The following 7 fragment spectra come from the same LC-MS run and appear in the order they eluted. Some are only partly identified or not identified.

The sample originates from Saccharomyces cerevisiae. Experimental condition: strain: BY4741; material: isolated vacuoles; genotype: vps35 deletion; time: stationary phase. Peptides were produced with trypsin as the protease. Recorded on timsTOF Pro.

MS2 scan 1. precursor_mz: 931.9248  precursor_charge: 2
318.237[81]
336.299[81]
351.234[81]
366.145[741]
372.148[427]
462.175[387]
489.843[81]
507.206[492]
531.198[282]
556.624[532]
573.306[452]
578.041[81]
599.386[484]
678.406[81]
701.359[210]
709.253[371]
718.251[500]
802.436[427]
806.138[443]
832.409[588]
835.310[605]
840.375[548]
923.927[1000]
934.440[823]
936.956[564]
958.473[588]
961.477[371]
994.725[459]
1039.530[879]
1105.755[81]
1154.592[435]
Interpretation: TGSSSSSDPVQEQNGNIR (0.90)
Modifications: none
Calculated monoisotopic mass: 1861.8402 Da
Precursor mass error: -2.8 ppm
Interpreted peaks:
318.237[81] [unknown]
336.299[81] [unknown]
351.234[81] [unknown]
366.145[741] [unknown]
372.148[427] [internal-EQN]
462.175[387] [unknown]
489.843[81] [unknown]
507.206[492] [b6]
531.198[282] [unknown]
556.624[532] [unknown]
573.306[452] [y5]
578.041[81] [unknown]
599.386[484] [unknown]
678.406[81] [unknown]
701.359[210] [y6]
709.253[371] [b8]
718.251[500] [unknown]
802.436[427] [unknown]
806.138[443] [unknown]
832.409[588] [unknown]
835.310[605] [unknown]
840.375[548] [unknown]
923.927[1000] [unknown]
934.440[823] [unknown]
936.956[564] [unknown]
958.473[588] [y8]
961.477[371] [unknown]
994.725[459] [unknown]
1039.530[879] [y9-18]
1105.755[81] [unknown]
1154.592[435] [y10]

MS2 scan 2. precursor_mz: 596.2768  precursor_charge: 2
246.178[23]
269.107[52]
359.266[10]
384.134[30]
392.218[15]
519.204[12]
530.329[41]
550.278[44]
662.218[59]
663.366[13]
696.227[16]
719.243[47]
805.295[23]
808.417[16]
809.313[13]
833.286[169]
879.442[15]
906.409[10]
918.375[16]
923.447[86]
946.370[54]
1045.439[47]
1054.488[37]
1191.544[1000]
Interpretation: HMDYDGNIVK (0.99)
Modifications: none
Calculated monoisotopic mass: 1190.5390 Da
Precursor mass error: +0.0 ppm
Interpreted peaks:
246.178[23] [y2]
269.107[52] [b2]
359.266[10] [y3]
384.134[30] [b3]
392.218[15] [unknown]
519.204[12] [unknown]
530.329[41] [y5]
550.278[44] [unknown]
662.218[59] [b5]
663.366[13] [unknown]
696.227[16] [unknown]
719.243[47] [b6]
805.295[23] [a7]
808.417[16] [y7]
809.313[13] [unknown]
833.286[169] [b7]
879.442[15] [unknown]
906.409[10] [y8-17]
918.375[16] [a8]
923.447[86] [y8]
946.370[54] [b8]
1045.439[47] [b9]
1054.488[37] [y9]
1191.544[1000] [p]

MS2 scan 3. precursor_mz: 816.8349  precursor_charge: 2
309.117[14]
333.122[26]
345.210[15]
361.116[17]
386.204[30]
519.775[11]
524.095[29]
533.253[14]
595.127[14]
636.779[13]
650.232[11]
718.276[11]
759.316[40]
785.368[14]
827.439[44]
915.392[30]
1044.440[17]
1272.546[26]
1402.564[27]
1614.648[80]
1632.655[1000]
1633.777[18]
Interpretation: DGGMLDEMNHEDAAK (0.90)
Modifications: none
Calculated monoisotopic mass: 1631.6556 Da
Precursor mass error: -0.2 ppm
Interpreted peaks:
309.117[14] [unknown]
333.122[26] [a4]
345.210[15] [unknown]
361.116[17] [b4]
386.204[30] [y4-18]
519.775[11] [unknown]
524.095[29] [unknown]
533.253[14] [y5]
595.127[14] [unknown]
636.779[13] [y11^2]
650.232[11] [unknown]
718.276[11] [b7]
759.316[40] [y14^2]
785.368[14] [unknown]
827.439[44] [unknown]
915.392[30] [y8]
1044.440[17] [y9]
1272.546[26] [y11]
1402.564[27] [unknown]
1614.648[80] [unknown]
1632.655[1000] [p]
1633.777[18] [unknown]

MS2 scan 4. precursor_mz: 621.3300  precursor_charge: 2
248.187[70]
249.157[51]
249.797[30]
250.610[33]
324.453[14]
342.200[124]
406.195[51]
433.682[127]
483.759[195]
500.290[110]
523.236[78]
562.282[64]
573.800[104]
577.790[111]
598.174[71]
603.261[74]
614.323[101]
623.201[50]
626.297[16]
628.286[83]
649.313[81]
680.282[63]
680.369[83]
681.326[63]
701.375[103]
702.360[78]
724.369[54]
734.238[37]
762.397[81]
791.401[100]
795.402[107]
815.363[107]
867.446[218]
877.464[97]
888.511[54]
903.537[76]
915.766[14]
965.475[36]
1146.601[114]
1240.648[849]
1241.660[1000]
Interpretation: LYVADRFETK (0.60)
Interpreted peaks:
248.187[70] [unknown]
249.157[51] [a2]
249.797[30] [unknown]
250.610[33] [unknown]
324.453[14] [unknown]
342.200[124] [unknown]
406.195[51] [unknown]
433.682[127] [unknown]
483.759[195] [unknown]
500.290[110] [unknown]
523.236[78] [unknown]
562.282[64] [b5]
573.800[104] [unknown]
577.790[111] [unknown]
598.174[71] [unknown]
603.261[74] [unknown]
614.323[101] [unknown]
623.201[50] [unknown]
626.297[16] [unknown]
628.286[83] [unknown]
649.313[81] [unknown]
680.282[63] [unknown]
680.369[83] [y5]
681.326[63] [unknown]
701.375[103] [b6-17]
702.360[78] [unknown]
724.369[54] [unknown]
734.238[37] [unknown]
762.397[81] [unknown]
791.401[100] [unknown]
795.402[107] [y6]
815.363[107] [unknown]
867.446[218] [unknown]
877.464[97] [unknown]
888.511[54] [unknown]
903.537[76] [unknown]
915.766[14] [unknown]
965.475[36] [unknown]
1146.601[114] [unknown]
1240.648[849] [unknown]
1241.660[1000] [p]

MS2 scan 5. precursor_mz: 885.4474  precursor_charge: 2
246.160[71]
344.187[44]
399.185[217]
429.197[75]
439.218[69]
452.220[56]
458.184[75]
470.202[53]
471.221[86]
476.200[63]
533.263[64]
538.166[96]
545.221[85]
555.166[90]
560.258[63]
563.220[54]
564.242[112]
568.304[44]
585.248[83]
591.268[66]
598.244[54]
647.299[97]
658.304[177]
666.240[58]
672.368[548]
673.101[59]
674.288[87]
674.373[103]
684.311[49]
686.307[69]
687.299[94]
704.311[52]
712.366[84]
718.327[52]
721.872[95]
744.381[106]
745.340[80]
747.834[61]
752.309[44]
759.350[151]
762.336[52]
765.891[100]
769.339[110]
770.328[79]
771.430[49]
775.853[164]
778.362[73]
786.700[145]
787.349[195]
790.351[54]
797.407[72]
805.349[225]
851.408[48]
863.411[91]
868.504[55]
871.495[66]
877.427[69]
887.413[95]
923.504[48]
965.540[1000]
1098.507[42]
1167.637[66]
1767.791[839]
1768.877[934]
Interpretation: ELSSADTTPPVPAETVR (0.90)
Modifications: none
Calculated monoisotopic mass: 1768.8843 Da
Precursor mass error: -2.3 ppm
Interpreted peaks:
246.160[71] [unknown]
344.187[44] [unknown]
399.185[217] [b4-18]
429.197[75] [unknown]
439.218[69] [unknown]
452.220[56] [unknown]
458.184[75] [unknown]
470.202[53] [unknown]
471.221[86] [unknown]
476.200[63] [unknown]
533.263[64] [unknown]
538.166[96] [unknown]
545.221[85] [unknown]
555.166[90] [unknown]
560.258[63] [unknown]
563.220[54] [unknown]
564.242[112] [unknown]
568.304[44] [unknown]
585.248[83] [b6-18]
591.268[66] [unknown]
598.244[54] [unknown]
647.299[97] [unknown]
658.304[177] [unknown]
666.240[58] [unknown]
672.368[548] [y6]
673.101[59] [unknown]
674.288[87] [unknown]
674.373[103] [unknown]
684.311[49] [unknown]
686.307[69] [b7-18]
687.299[94] [unknown]
704.311[52] [b7]
712.366[84] [y14-17^2]
718.327[52] [unknown]
721.872[95] [unknown]
744.381[106] [unknown]
745.340[80] [unknown]
747.834[61] [unknown]
752.309[44] [unknown]
759.350[151] [unknown]
762.336[52] [unknown]
765.891[100] [unknown]
769.339[110] [unknown]
770.328[79] [unknown]
771.430[49] [y7]
775.853[164] [unknown]
778.362[73] [unknown]
786.700[145] [unknown]
787.349[195] [b8-18]
790.351[54] [unknown]
797.407[72] [unknown]
805.349[225] [b8]
851.408[48] [unknown]
863.411[91] [unknown]
868.504[55] [unknown]
871.495[66] [unknown]
877.427[69] [unknown]
887.413[95] [unknown]
923.504[48] [unknown]
965.540[1000] [y9]
1098.507[42] [unknown]
1167.637[66] [y11]
1767.791[839] [unknown]
1768.877[934] [unknown]

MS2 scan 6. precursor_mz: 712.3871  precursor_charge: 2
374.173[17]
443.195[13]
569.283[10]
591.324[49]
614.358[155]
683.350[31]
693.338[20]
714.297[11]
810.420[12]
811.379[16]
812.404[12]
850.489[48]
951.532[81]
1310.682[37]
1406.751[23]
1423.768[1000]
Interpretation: IEMVTHVPSALAR (0.99)
Modifications: none
Calculated monoisotopic mass: 1422.7653 Da
Precursor mass error: -4.0 ppm
Interpreted peaks:
374.173[17] [b3]
443.195[13] [unknown]
569.283[10] [unknown]
591.324[49] [y11^2]
614.358[155] [y6]
683.350[31] [unknown]
693.338[20] [b6-18]
714.297[11] [unknown]
810.420[12] [b7]
811.379[16] [unknown]
812.404[12] [unknown]
850.489[48] [y8]
951.532[81] [y9]
1310.682[37] [y12]
1406.751[23] [unknown]
1423.768[1000] [p]

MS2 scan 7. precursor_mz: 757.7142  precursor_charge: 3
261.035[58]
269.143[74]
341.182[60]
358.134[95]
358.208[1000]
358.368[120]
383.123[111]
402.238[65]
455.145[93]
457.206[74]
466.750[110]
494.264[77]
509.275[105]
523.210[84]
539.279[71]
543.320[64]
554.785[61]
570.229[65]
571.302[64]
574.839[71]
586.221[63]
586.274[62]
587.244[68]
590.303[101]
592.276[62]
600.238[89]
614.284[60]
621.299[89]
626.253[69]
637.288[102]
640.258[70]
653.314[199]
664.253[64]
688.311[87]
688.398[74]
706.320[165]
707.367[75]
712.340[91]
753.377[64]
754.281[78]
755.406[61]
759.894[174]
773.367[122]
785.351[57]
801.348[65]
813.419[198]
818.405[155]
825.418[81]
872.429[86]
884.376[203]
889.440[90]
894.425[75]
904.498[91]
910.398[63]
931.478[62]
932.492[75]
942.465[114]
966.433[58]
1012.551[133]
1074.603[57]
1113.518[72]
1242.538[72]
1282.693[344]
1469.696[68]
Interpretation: FLNNDTLLVAGGGGEGNNGIPNK (0.90)
Modifications: none
Calculated monoisotopic mass: 2270.1291 Da
Precursor mass error: -3.7 ppm
Interpreted peaks:
261.035[58] [unknown]
269.143[74] [unknown]
341.182[60] [y3-17]
358.134[95] [internal-GEGN]
358.208[1000] [y3]
358.368[120] [unknown]
383.123[111] [unknown]
402.238[65] [unknown]
455.145[93] [unknown]
457.206[74] [internal-LNND]
466.750[110] [unknown]
494.264[77] [unknown]
509.275[105] [unknown]
523.210[84] [unknown]
539.279[71] [unknown]
543.320[64] [unknown]
554.785[61] [unknown]
570.229[65] [unknown]
571.302[64] [unknown]
574.839[71] [unknown]
586.221[63] [unknown]
586.274[62] [unknown]
587.244[68] [b5-17]
590.303[101] [unknown]
592.276[62] [unknown]
600.238[89] [unknown]
614.284[60] [unknown]
621.299[89] [y14^2]
626.253[69] [unknown]
637.288[102] [unknown]
640.258[70] [unknown]
653.314[199] [unknown]
664.253[64] [unknown]
688.311[87] [unknown]
688.398[74] [unknown]
706.320[165] [unknown]
707.367[75] [unknown]
712.340[91] [unknown]
753.377[64] [unknown]
754.281[78] [unknown]
755.406[61] [unknown]
759.894[174] [unknown]
773.367[122] [unknown]
785.351[57] [unknown]
801.348[65] [unknown]
813.419[198] [y8]
818.405[155] [b7]
825.418[81] [unknown]
872.429[86] [unknown]
884.376[203] [unknown]
889.440[90] [unknown]
894.425[75] [unknown]
904.498[91] [unknown]
910.398[63] [unknown]
931.478[62] [b8]
932.492[75] [unknown]
942.465[114] [y9]
966.433[58] [unknown]
1012.551[133] [b9-18]
1074.603[57] [unknown]
1113.518[72] [y12]
1242.538[72] [unknown]
1282.693[344] [unknown]
1469.696[68] [unknown]